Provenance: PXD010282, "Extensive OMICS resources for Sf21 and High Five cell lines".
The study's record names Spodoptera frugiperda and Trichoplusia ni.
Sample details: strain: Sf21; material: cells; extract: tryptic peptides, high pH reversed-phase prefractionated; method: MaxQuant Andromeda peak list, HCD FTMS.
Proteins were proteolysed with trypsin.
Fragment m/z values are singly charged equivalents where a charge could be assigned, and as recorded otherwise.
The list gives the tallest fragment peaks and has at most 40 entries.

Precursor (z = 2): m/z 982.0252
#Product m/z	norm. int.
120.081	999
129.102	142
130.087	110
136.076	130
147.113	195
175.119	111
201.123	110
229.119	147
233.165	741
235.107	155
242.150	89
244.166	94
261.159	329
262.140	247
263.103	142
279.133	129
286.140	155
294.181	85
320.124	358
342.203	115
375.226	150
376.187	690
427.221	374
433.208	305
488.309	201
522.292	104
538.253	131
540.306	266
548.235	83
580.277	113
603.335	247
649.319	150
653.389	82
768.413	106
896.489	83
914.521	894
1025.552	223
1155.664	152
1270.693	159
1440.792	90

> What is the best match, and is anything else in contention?
FIDFGLDLQPTIDLIDK (high, 99%)

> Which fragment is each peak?
- 147.113: y1 +K
- 262.140: y2 +D
- 375.226: y3 +I
- 488.309: y4 +L
- 603.335: y5 +D
- 914.521: y8 +PTI
- 1155.664: y10 +LQ
- 1270.693: y11 +D
- 1440.792: y13 +GL
- 261.159: b2 +FI
- 376.187: b3 +D
- 580.277: b5 +FG
- 129.102: y1-H2O
- 130.087: y1-NH3
- 1025.552: y9-NH3
- 233.165: a2
- 201.123: internal ID-CO
- 229.119: internal ID
- 235.107: internal DF-CO
- 242.150: internal LQ
- 263.103: internal DF
- 286.140: internal GLD
- 320.124: internal DFG
- 342.203: internal LDL
- 427.221: internal PTID
- 433.208: internal IDFG
- 540.306: internal PTIDL
- 653.389: internal PTIDLI
- 120.081: imm(F)

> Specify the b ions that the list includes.
b2, b3 and b5.

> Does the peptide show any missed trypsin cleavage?
The peptide contains none.

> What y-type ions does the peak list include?
y1, y2, y3, y4, y5, y8, y10, y11 and y13.